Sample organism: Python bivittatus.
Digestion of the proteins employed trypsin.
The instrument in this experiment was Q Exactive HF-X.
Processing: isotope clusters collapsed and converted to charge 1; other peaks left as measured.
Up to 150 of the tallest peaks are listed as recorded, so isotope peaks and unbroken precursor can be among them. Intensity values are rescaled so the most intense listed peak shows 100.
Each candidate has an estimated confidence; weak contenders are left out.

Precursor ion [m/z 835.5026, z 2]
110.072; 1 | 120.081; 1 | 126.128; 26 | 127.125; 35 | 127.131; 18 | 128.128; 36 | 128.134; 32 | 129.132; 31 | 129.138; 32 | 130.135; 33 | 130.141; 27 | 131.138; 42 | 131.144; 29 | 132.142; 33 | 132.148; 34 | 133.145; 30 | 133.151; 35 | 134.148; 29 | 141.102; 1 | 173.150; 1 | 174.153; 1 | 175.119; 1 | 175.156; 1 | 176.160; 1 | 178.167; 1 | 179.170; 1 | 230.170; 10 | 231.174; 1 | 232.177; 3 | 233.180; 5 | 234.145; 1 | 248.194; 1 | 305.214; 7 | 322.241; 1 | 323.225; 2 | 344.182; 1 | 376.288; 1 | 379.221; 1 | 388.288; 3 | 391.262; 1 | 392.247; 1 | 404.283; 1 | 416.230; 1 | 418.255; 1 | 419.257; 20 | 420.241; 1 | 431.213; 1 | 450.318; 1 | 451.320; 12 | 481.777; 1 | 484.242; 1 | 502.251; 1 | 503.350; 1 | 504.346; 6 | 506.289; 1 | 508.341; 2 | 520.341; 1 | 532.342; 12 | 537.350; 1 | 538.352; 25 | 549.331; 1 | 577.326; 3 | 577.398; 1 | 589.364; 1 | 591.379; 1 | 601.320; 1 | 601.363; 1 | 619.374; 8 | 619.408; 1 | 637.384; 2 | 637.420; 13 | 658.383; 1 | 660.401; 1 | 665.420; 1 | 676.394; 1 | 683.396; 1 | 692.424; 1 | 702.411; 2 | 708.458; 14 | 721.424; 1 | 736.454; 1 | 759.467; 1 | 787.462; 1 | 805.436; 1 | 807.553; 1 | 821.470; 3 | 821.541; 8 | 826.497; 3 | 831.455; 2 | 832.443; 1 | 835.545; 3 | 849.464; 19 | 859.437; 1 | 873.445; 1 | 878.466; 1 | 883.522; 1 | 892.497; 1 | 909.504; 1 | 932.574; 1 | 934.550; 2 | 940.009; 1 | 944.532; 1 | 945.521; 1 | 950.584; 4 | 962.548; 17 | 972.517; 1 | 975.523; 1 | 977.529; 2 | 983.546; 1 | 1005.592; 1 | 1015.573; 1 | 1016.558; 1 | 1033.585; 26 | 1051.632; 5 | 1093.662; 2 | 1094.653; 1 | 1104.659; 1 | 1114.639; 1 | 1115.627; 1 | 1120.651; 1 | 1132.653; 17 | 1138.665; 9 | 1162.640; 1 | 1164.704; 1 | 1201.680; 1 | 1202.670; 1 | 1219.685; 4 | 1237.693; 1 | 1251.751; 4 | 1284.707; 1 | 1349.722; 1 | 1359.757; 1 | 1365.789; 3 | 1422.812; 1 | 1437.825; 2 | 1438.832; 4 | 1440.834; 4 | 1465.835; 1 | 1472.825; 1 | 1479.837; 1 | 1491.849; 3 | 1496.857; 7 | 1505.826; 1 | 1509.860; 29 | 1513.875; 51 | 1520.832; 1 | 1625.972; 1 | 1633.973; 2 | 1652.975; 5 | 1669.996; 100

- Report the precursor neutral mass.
  1668.991 Da, the result of (m/z minus 1.00728) times 2.

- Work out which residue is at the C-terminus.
  Lysine, i.e. K.

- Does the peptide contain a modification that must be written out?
  Yes. To report: a TMTpro tag on the N-terminus and a TMTpro tag on K10.

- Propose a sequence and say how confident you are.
  - [+304.2071]-NISTELAVSK[+304.2071]	99%

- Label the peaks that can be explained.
  126.128 reporter; 127.125 reporter; 127.131 reporter; 128.128 reporter; 128.134 reporter; 129.132 reporter; 129.138 reporter; 130.135 reporter; 130.141 reporter; 131.138 reporter; 131.144 reporter; 132.142 reporter; 132.148 reporter; 133.145 reporter; 133.151 reporter; 134.148 reporter; 305.214 cleaved tag; 344.182 int(TEL); 391.262 a1; 419.257 b1; 431.213 int(ISTE); 451.320 y1; 504.346 a2; 520.341 y2-H2O; 532.342 b2; 538.352 y2; 591.379 a3; 601.363 b3-H2O; 619.374 b3; 619.408 y3-H2O; 637.420 y3; 702.411 b4-H2O; 708.458 y4; 821.470 a5; 821.541 y5; 826.497 precursor-H2O++; 831.455 b5-H2O; 832.443 b5-NH3; 849.464 b5; 932.574 y6-H2O; 934.550 a6; 944.532 b6-H2O; 945.521 b6-NH3; 950.584 y6; 962.548 b6; 1005.592 a7; 1015.573 b7-H2O; 1016.558 b7-NH3; 1033.585 b7; 1051.632 y7; 1104.659 a8; 1114.639 b8-H2O; 1115.627 b8-NH3; 1120.651 y8-H2O; 1132.653 b8; 1138.665 y8; 1201.680 b9-H2O; 1219.685 b9; 1251.751 y9; 1669.996 precursor

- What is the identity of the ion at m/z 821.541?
  m/z 821.541: y5, the last 5 residues (LAVSK), charge 1+.

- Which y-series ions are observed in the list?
  y1, y2, y3, y4, y5, y6, y7, y8 and y9.